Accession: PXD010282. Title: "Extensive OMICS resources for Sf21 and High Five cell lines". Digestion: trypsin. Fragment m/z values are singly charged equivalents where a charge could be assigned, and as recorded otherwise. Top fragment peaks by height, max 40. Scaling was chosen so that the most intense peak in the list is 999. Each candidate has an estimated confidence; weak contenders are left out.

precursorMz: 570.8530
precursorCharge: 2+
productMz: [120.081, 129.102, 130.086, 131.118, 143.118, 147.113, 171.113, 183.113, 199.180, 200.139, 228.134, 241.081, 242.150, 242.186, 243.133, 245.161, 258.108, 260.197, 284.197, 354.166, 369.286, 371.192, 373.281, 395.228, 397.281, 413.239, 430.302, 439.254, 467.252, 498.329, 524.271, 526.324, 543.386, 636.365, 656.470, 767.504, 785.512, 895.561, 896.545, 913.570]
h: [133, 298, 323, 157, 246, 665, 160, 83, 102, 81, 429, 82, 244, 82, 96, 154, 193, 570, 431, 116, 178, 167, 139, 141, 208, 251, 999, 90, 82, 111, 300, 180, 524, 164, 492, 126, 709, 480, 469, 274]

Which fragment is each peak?
129.102 [y1-H2O], 130.086 [y1-NH3], 143.118 [internal GL-CO], 147.113 [y1], 171.113 [internal GL], 200.139 [a3], 228.134 [b3], 242.150 [internal LQ], 242.186 [y2-H2O], 243.133 [internal EL], 258.108 [internal QE], 260.197 [y2], 284.197 [internal LIG], 371.192 [internal LQE], 373.281 [y3], 397.281 [internal LIGL], 413.239 [internal ELIG], 430.302 [y4], 543.386 [y5], 656.470 [y6], 767.504 [y7-H2O], 785.512 [y7], 895.561 [y8-H2O], 896.545 [y8-NH3], 913.570 [y8]

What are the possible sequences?
1. GGLQELIGLIK - confident, 99%

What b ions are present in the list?
b3.

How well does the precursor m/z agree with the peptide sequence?
The mass error is 0.0 ppm, as the calculated m/z is 570.8530.

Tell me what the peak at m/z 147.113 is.
What appears at m/z 147.113 is y1, namely the last residue (K), charge 1+.

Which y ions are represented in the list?
y1, y2, y3, y4, y5, y6, y7 and y8.